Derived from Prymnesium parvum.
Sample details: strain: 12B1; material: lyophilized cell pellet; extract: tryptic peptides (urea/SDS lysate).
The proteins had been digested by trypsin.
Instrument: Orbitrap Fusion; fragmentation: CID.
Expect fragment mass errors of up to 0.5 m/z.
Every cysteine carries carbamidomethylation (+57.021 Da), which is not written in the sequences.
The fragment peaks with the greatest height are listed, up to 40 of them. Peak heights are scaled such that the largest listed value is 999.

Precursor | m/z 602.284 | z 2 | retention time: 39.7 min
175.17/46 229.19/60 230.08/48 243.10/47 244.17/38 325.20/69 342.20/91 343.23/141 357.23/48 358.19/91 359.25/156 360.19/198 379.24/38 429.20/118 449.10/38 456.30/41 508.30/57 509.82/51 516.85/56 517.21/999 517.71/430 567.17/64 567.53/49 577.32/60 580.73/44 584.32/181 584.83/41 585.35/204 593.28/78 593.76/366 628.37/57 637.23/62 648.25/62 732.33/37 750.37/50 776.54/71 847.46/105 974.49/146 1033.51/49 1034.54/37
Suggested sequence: VAPADIEEGM[+15.9949]R (very high)
Mods: oxidation on M10
Monoisotopic mass: 1202.5601 Da
Share of listed intensity explained: 35%
Bond coverage: 6 of 10
Protein match: AAA+ ATPase domain-containing protein (AB1Y20_010196, A0AB34K2Y4)
Position in protein: 126-136
Protein's organism: Prymnesium parvum
Fragment matches:
175.17/46(y1) 229.19/60(?) 230.08/48(?) 243.10/47(?) 244.17/38(?) 325.20/69(?) 342.20/91(?) 343.23/141(?) 357.23/48(?) 358.19/91(?) 359.25/156(?) 360.19/198(?) 379.24/38(y3) 429.20/118(?) 449.10/38(?) 456.30/41(?) 508.30/57(y4) 509.82/51(?) 516.85/56(?) 517.21/999(y9²⁺) 517.71/430(?) 567.17/64(b6) 567.53/49(?) 577.32/60(?) 580.73/44(?) 584.32/181(?) 584.83/41(?) 585.35/204(?) 593.28/78(p-H2O²⁺) 593.76/366(?) 628.37/57(?) 637.23/62(y5) 648.25/62(?) 732.33/37(y6-H2O) 750.37/50(y6) 776.54/71(?) 847.46/105(y7-H2O) 974.49/146(?) 1033.51/49(y9) 1034.54/37(y9 13C)